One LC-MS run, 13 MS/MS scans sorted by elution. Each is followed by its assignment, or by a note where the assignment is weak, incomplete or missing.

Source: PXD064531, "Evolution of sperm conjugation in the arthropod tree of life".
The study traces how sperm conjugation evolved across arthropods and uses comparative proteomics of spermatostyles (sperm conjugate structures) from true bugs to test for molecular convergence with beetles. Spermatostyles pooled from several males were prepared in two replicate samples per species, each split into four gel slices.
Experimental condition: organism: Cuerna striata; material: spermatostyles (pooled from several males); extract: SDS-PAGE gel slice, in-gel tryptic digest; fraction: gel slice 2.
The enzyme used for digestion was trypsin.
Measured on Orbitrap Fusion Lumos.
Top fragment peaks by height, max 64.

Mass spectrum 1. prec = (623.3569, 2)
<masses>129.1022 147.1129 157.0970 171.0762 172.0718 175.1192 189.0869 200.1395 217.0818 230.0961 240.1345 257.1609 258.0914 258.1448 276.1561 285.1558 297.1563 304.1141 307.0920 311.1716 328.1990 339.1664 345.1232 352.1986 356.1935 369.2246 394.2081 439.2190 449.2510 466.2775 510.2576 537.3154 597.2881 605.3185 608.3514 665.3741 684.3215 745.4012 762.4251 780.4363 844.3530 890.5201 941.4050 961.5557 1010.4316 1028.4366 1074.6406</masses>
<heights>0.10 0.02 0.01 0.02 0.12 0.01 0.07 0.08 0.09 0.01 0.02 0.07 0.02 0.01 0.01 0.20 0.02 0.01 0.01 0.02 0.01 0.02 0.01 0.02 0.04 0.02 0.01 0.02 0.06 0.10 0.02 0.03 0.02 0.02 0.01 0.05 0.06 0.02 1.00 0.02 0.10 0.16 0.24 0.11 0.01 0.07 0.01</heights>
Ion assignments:
175.1192: y1 +R
369.2246: y3 +PP
466.2775: y4 +P
537.3154: y5 +A
608.3514: y6 +A
665.3741: y7 +G
762.4251: y8 +P
890.5201: y9 +K
961.5557: y10 +A
1074.6406: y11 +I
172.0718: b2 +GN
285.1558: b3 +I
356.1935: b4 +A
780.4363: b9
352.1986: y3-NH3
449.2510: y4-NH3
745.4012: y8-NH3
339.1664: b4-NH3
311.1716: b7-NH3(2+)
257.1609: a3
328.1990: a4
200.1395: int. AK
240.1345: int. AAP
297.1563: int. PGAA
394.2081: int. PGAAP
Interpretation: GNIAKPGAAPPPR
Conf.: likely, 75%

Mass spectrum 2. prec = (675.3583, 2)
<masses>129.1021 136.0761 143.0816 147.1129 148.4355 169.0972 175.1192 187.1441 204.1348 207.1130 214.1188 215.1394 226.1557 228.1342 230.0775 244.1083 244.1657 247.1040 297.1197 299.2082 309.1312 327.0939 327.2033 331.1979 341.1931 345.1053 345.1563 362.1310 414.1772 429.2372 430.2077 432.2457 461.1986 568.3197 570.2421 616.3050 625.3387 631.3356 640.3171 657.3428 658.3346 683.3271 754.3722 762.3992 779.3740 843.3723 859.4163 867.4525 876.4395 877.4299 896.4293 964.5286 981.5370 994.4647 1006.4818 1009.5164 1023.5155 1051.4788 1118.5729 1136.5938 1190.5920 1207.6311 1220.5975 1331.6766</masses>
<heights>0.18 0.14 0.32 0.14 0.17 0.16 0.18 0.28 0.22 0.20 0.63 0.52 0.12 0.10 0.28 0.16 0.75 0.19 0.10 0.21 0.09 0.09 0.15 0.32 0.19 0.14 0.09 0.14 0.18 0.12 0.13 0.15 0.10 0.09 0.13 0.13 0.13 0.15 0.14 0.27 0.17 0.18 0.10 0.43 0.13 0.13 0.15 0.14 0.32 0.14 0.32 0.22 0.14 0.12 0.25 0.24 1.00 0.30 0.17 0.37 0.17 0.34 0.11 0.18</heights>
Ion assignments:
147.1129: y1 +K
204.1348: y2 +G
341.1931: y3 +H
568.3197: y5 +NI
762.3992: y6 +H[+57.0215]
876.4395: y7 +N
1023.5155: y8 +F
1136.5938: y9 +L
1207.6311: y10 +A
143.0816: b2 +AA
214.1188: b3 +A
327.2033: b4 +L
896.4293: b8
1009.5164: b9 +I
129.1021: y1-H2O
859.4163: y7-NH3
430.2077: y7-NH3(2+)
1006.4818: y8-NH3
299.2082: a4
228.1342: int. NI
309.1312: int. NH[+57.0215]
570.2421: int. FNH[+57.0215]N
Interpretation: AAALFNH[+57.0215]NIHGK
Conf.: likely, 75%

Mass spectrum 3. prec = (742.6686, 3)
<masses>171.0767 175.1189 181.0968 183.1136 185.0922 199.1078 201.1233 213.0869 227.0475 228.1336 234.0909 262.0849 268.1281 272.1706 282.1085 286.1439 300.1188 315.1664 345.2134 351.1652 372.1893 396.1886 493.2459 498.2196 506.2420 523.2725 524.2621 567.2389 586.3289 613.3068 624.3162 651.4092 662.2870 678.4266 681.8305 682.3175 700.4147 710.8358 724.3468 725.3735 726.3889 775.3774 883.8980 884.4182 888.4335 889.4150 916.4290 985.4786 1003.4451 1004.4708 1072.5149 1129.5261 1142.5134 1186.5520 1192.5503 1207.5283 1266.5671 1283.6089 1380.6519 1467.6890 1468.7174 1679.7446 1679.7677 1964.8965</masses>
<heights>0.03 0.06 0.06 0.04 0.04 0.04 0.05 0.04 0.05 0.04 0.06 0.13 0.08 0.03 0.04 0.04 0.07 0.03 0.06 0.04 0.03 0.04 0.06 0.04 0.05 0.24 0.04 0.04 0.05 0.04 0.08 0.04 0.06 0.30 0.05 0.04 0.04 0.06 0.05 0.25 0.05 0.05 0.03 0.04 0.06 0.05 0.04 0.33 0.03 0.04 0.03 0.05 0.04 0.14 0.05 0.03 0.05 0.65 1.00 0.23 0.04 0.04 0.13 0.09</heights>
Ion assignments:
175.1189: y1 +R
523.2725: y4 +PGH[+57.0215]
624.3162: y5 +T
725.3735: y6 +T
888.4335: y7 +Y
985.4786: y8 +P
493.2459: y8(2+)
1072.5149: y9 +S
1129.5261: y10 +G
1186.5520: y11 +G
1283.6089: y12 +P
1380.6519: y13 +P
1467.6890: y14 +S
1679.7677: y16 +PD
883.8980: y17(2+) +S
1964.8965: y19 +PT
262.0849: b2 +TC[+57.0215]
506.2420: y4-NH3
1266.5671: y12-NH3
681.8305: y13-H2O(2+)
682.3175: y13-NH3(2+)
234.0909: a2
181.0968: int. PT-H2O
185.0922: int. SP
199.1078: int. PT
213.0869: int. PD
282.1085: int. SPD-H2O
300.1188: int. SPD
396.1886: int. PPGGS
498.2196: int. PTSPD
Interpretation: TC[+57.0215]PTSPDSPPGGSPYTTPGH[+57.0215]R
Conf.: likely, 70%

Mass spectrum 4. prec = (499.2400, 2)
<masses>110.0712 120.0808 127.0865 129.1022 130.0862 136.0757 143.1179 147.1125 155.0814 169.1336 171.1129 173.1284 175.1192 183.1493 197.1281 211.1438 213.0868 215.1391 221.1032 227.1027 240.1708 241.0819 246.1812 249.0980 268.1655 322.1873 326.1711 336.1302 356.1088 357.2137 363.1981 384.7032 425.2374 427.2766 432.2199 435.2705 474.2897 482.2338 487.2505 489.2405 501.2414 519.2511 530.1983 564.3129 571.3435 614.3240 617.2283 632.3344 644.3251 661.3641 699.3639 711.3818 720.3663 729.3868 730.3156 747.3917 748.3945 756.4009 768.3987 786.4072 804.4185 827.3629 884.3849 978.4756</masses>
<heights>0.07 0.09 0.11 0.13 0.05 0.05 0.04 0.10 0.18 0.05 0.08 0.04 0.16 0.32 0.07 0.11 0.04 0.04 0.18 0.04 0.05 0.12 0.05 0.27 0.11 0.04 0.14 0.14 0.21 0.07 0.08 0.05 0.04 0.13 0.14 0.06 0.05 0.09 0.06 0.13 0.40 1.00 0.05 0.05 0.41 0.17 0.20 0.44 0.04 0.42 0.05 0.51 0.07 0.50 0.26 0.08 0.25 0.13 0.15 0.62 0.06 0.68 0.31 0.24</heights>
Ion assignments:
175.1192: y1 +R
363.1981: y3 +TS
530.1983: y4 +S[+79.9663]
617.2283: y5 +S
730.3156: y6 +L
827.3629: y7 +P
884.3849: y8 +G
171.1129: b2 +IG
268.1655: b3 +P
432.2199: y4-H3PO4
519.2511: y5-H3PO4
632.3344: y6-H3PO4
729.3868: y7-H3PO4
786.4072: y8-H3PO4
143.1179: a2
240.1708: a3
127.0865: int. GP-CO
155.0814: int. GP
183.1493: int. PL-CO
211.1438: int. PL
Interpretation: IGPLSS[+79.9663]TSR
Conf.: very likely, 90%
Other possibilities: IGPLSSTS[+79.9663]R - long shot, 5%
Modifications: phosphorylation on S6
Precursor mass error: +1.3 ppm

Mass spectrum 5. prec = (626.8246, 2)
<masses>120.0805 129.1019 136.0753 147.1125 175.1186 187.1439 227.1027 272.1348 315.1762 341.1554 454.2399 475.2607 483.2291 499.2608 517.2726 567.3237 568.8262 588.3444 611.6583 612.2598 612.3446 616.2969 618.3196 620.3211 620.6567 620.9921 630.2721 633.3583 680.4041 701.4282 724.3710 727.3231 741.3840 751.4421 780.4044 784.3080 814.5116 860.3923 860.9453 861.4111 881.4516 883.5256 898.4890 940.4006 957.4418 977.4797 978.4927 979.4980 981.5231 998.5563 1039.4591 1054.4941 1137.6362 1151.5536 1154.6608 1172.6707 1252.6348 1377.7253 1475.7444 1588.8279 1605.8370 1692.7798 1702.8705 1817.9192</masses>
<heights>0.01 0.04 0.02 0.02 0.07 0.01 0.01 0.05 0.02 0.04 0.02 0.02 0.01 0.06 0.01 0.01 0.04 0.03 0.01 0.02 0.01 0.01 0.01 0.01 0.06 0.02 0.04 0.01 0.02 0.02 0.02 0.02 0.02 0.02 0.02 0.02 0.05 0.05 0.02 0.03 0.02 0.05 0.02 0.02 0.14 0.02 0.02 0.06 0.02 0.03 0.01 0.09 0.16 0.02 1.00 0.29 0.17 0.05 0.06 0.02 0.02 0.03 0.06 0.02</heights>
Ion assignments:
175.1186: y1 +R
475.2607: y4 +AQT
588.3444: y5 +L
701.4282: y6 +I
814.5116: y7 +L
272.1348: b2 +RD
977.4797: b8
883.5256: y8-H3PO4
998.5563: y9-H3PO4
341.1554: b3-H3PO4
454.2399: b4-H3PO4
567.3237: b5-H3PO4
680.4041: b6-H3PO4
751.4421: b7-H3PO4
1252.6348: parent
Interpretation: RDS[+79.9663]LILAQTR
Conf.: very likely, 90%
Modifications: phosphorylation on S3
Precursor mass error: +0.8 ppm

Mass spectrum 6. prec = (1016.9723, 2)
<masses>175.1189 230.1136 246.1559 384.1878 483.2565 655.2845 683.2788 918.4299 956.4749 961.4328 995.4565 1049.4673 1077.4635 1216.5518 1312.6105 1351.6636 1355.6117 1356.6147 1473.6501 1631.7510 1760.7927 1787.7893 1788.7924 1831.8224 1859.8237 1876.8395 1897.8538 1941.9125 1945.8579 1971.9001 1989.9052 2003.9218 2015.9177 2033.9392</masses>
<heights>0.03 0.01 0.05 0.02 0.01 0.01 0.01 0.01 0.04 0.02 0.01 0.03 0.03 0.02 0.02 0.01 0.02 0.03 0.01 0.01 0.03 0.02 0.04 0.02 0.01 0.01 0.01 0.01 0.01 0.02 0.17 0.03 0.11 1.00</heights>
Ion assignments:
175.1189: y1 +R
246.1559: y2 +A
956.4749: y9
1631.7510: y15
230.1136: b3 +TGA
1077.4635: b11
1787.7893: b18
1355.6117: y13-NH3
384.1878: b5-H2O
483.2565: b6-H2O
1049.4673: a11
1356.6147: y13-NH3 M+1
Interpretation: TGAATVC[+57.0215]PPAEPSPNVSEAR, carrying a sodium ion in place of a proton (+21.982 Da) at an undetermined site
Conf.: toss-up, 40%

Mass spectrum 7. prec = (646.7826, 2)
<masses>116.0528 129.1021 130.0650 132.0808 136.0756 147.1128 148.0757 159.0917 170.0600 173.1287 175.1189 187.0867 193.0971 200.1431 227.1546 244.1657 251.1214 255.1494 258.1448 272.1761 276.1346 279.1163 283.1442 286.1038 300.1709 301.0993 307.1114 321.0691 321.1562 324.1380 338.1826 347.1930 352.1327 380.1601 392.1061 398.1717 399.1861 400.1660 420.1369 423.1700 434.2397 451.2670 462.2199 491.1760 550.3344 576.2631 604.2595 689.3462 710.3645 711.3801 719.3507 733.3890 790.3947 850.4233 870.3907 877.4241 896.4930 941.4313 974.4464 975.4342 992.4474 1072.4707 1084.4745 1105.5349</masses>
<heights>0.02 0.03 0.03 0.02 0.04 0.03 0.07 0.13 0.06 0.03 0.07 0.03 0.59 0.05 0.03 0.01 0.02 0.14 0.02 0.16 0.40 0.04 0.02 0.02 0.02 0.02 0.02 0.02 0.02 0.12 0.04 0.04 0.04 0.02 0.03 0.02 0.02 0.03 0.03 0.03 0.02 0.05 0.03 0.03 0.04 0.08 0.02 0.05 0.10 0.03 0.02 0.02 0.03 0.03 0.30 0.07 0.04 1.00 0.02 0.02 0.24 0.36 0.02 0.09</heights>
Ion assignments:
175.1189: y1 +R
338.1826: y2 +Y
451.2670: y3 +L
550.3344: y4 +V
710.3645: y5 +C[+57.0215]
870.3907: y6 +C[+57.0215]
941.4313: y7 +A
1072.4707: y8 +M
352.1327: b2 +[+57.0215]-YM
423.1700: b3 +A
321.1562: y2-NH3
434.2397: y3-NH3
193.0971: a1
324.1380: a2
321.0691: int. C[+57.0215]C[+57.0215]
392.1061: int. AC[+57.0215]C[+57.0215]
420.1369: int. C[+57.0215]C[+57.0215]V
491.1760: int. AC[+57.0215]C[+57.0215]V
136.0756: immonium Y
Interpretation: [+57.0215]-YMAC[+57.0215]C[+57.0215]VLYR
Conf.: very likely, 85%
Modifications: carbamidomethylation on the N-terminus, carbamidomethylation on C4 and carbamidomethylation on C5
Precursor mass error: -0.4 ppm

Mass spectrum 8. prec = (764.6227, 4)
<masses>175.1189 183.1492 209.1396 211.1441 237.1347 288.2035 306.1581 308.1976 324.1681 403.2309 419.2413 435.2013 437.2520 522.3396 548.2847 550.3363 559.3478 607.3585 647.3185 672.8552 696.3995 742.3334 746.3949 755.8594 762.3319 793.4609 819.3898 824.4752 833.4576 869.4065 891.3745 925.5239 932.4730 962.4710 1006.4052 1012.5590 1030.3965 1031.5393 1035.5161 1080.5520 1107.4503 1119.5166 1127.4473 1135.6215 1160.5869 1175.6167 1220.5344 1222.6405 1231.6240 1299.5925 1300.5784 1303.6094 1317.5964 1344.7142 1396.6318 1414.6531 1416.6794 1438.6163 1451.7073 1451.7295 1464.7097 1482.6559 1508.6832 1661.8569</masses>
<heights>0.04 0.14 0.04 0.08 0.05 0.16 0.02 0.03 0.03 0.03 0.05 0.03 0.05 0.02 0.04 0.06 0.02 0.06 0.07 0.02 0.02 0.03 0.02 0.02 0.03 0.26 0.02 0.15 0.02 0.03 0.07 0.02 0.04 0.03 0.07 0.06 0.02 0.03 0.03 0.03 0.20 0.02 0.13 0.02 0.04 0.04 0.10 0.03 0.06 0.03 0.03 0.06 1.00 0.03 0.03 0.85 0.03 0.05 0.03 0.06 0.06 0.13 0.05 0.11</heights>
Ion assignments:
559.3478: y5
696.3995: y6 +H
793.4609: y7 +P
1135.6215: y10 +ENV
1222.6405: y11 +S
1451.7073: y13 +DN
1661.8569: y15 +PI
237.1347: b2 +HV
324.1681: b3 +S
437.2520: b4 +I
550.3363: b5 +I
607.3585: b6 +G
833.4576: b8 +PE
306.1581: b3-H2O
419.2413: b4-H2O
1396.6318: b26-NH3(2+)
209.1396: a2
522.3396: a5
Interpretation: HVSIIGPEDNDDTPIDNSENVPHAEIVK at M+1
Conf.: very likely, 90%
Modifications: none

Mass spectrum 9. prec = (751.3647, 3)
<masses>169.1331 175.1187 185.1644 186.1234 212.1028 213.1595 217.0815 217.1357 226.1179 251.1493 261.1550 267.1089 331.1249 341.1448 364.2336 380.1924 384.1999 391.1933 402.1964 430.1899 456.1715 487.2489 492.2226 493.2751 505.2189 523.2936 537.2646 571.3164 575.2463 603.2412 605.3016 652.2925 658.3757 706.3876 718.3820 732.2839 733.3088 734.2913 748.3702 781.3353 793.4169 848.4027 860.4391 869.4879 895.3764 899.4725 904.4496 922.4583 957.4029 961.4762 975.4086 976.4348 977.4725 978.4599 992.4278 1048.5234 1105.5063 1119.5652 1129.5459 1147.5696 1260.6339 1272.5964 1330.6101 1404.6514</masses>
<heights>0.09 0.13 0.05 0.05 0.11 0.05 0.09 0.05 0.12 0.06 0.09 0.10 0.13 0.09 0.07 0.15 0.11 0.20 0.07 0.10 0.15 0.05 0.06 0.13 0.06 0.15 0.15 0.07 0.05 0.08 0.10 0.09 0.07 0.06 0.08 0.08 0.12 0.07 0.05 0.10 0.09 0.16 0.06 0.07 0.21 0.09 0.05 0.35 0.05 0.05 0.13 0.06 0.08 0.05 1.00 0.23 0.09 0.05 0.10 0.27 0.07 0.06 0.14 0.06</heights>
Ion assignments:
261.1550: y2 +NK
537.2646: y4 +FE
652.2925: y5 +D
781.3353: y6 +E
895.3764: y7 +N
992.4278: y8 +P
1105.5063: y9 +I
1330.6101: y11 +PQ
961.4762: y16(2+)
217.0815: b2 +TN[+0.9840]
331.1249: b3 +N
430.1899: b4 +V
793.4169: b7 +ILH
922.4583: b8 +E
1147.5696: b10 +PQ
975.4086: y8-NH3
904.4496: b8-H2O
1129.5459: b10-H2O
402.1964: a4
185.1644: int. VI-CO
212.1028: int. PN
213.1595: int. VI
226.1179: int. PQ
251.1493: int. LH
267.1089: int. HE
341.1448: int. PNE
364.2336: int. ILH
380.1924: int. LHE
456.1715: int. PNED
493.2751: int. ILHE
603.2412: int. PNEDF
732.2839: int. PNEDFE
Interpretation: TN[+0.9840]NVILHEPQIPNEDFENK
Conf.: very likely, 95%
Modifications: deamidation on N2
Precursor mass error: -1.5 ppm

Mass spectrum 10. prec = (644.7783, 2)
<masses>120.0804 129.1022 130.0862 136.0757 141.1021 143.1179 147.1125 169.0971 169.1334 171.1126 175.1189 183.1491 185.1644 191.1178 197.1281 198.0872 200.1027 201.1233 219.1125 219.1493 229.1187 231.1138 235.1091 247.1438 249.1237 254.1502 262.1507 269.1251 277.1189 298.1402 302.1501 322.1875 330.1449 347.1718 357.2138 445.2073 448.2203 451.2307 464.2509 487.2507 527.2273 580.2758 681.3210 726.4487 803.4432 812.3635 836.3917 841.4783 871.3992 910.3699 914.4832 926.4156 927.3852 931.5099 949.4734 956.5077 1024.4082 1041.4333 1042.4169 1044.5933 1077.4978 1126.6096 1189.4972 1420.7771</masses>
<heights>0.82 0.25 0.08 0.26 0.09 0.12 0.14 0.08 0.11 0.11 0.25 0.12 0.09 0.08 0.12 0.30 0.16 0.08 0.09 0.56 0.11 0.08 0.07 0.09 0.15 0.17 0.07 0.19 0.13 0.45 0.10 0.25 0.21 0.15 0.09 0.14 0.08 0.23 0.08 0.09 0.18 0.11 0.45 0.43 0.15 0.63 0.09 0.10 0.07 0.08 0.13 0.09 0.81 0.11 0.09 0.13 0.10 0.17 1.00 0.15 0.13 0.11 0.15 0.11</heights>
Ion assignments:
175.1189: y1 +R
322.1875: y2 +F
451.2307: y3 +E
580.2758: y4 +E
681.3210: y5 +T
812.3635: y6 +M
927.3852: y7 +N[+0.9840]
1042.4169: y8 +D
1189.4972: y9 +F
247.1438: b2 +VF
910.3699: y7-NH3
1024.4082: y8-H2O
219.1493: a2
249.1237: int. EF-CO
277.1189: int. EF
120.0804: immonium F
Interpretation: VFDN[+0.9840]MTEEFR
Conf.: near certain, 99%
Modifications: deamidation on N4
Precursor mass error: -1.6 ppm

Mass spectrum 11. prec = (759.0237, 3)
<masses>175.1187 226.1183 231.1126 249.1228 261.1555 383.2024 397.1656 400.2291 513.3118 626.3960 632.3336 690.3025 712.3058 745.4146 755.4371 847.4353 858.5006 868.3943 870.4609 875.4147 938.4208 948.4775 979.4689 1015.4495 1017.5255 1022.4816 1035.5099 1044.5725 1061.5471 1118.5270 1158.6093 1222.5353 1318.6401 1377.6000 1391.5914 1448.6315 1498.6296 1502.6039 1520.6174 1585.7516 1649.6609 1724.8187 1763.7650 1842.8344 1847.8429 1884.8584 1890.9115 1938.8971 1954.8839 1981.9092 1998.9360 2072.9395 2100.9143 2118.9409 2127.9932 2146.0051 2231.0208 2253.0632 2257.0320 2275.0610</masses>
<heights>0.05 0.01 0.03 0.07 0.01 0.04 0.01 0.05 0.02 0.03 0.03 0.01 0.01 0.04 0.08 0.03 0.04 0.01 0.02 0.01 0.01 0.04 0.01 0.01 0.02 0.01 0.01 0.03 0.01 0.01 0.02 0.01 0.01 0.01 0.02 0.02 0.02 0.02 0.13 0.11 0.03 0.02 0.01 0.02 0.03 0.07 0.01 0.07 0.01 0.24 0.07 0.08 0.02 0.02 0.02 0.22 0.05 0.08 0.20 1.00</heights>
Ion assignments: none
Interpretation: no confident match

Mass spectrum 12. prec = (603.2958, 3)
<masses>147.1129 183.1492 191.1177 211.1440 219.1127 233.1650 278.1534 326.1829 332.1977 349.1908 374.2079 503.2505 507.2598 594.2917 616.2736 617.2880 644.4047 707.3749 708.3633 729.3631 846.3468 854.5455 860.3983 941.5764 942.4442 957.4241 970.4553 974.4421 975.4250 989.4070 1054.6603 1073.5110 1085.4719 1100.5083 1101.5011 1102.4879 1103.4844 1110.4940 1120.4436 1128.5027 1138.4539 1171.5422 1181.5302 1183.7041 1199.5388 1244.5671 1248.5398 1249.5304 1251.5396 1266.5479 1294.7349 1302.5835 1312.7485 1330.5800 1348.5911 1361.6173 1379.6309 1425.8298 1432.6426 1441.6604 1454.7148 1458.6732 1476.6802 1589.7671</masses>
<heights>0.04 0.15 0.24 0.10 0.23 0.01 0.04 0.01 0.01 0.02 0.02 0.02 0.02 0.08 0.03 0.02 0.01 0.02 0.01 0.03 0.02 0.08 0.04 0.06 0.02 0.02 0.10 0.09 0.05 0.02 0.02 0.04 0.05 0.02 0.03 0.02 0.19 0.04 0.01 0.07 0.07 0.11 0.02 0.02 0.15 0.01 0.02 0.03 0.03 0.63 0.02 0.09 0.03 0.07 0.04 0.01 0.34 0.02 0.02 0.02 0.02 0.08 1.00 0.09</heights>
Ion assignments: none
Interpretation: no reliable match

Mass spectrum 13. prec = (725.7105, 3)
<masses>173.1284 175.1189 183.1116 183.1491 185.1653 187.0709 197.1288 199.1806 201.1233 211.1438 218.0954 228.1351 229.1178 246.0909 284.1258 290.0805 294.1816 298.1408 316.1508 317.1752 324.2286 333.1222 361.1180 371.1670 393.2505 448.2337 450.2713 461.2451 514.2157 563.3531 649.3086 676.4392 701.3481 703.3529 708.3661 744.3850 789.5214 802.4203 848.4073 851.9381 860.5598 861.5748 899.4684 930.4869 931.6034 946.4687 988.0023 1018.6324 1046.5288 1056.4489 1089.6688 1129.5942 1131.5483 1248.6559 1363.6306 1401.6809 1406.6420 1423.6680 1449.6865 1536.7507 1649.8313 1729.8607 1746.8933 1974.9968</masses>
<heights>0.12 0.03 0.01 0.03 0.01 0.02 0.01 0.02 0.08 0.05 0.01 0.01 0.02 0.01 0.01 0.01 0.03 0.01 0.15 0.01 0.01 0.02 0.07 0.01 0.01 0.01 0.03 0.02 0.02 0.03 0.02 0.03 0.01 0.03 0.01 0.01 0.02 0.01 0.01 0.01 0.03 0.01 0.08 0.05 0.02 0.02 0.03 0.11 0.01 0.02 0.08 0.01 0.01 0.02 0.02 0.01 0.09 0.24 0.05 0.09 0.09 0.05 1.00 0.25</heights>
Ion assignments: none
Interpretation: no confident match